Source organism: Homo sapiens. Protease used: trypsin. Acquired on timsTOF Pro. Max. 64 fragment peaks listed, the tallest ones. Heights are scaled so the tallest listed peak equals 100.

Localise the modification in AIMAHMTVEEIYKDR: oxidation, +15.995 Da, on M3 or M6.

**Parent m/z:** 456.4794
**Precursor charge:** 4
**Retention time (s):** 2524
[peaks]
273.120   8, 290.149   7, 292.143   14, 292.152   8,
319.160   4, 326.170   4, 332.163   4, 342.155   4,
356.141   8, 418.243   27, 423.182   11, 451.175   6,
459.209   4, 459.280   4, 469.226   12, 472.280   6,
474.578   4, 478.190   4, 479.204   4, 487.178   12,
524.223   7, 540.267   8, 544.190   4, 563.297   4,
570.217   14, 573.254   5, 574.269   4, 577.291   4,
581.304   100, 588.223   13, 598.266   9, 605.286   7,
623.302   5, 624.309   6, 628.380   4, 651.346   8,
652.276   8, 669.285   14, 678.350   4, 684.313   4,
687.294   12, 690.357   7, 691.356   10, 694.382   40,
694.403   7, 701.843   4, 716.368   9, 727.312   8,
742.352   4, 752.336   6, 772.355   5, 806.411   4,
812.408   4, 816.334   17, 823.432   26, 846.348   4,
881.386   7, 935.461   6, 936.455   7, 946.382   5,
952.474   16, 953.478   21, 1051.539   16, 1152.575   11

It sits on M3: AIM[+15.9949]AHMTVEEIYKDR. The modification must be on M3, not on M6, to fit b3+ at 332.163 and b5+ at 540.267.

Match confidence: 0.90
Not ruled out: AIMAHM[+15.9949]TVEEIYKDR, 0.05
Explained peaks (top candidate): 273.12 is y2-NH3+, 290.15 is y2+, 332.16 is b3+, 356.14 is int. M[+15.9949]AH, 418.24 is y3+, 459.21 is int. TVEE, 469.23 is int. IM[+15.9949]AH, 487.18 is int. M[+15.9949]AHM, 540.27 is b5+, 563.30 is y4-H2O+, 581.30 is y4+, 694.38 is y5+, 701.84 is y11-H2O++, 772.36 is b7+, 806.41 is y6-NH3+, 823.43 is y6+, 935.46 is y7-NH3+, 936.46 is b9-CH4SO+, 952.47 is y7+, 1051.54 is y8+, 1152.58 is y9+